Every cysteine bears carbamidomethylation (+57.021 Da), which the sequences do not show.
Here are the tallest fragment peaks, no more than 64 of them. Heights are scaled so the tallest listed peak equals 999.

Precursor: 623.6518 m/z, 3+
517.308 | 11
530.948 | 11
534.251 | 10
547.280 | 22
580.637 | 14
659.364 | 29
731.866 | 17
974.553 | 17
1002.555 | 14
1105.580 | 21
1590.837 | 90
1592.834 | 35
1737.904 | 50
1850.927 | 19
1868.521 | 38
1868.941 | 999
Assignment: MFKEEVMTK[hydroxyisobutyryl]LSHFR (40%); or another sequence or form (60%)
Assignments:
517.308 | 11 ?
530.948 | 11 y12+++
534.251 | 10 ?
547.280 | 22 ?
580.637 | 14 ?
659.364 | 29 y5
731.866 | 17 y11++
974.553 | 17 y7
1002.555 | 14 ?
1105.580 | 21 y8
1590.837 | 90 y12
1592.834 | 35 ?
1737.904 | 50 y13
1850.927 | 19 ?
1868.521 | 38 ?
1868.941 | 999 precursor

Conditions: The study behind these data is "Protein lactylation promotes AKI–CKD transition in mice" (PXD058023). The sample analysed here came from Mus musculus. Experimental condition: material: kidney. Digestion protease: trypsin. Analysis was carried out on timsTOF Pro. Fragment m/z values are singly charged equivalents where a charge could be assigned, and as recorded otherwise.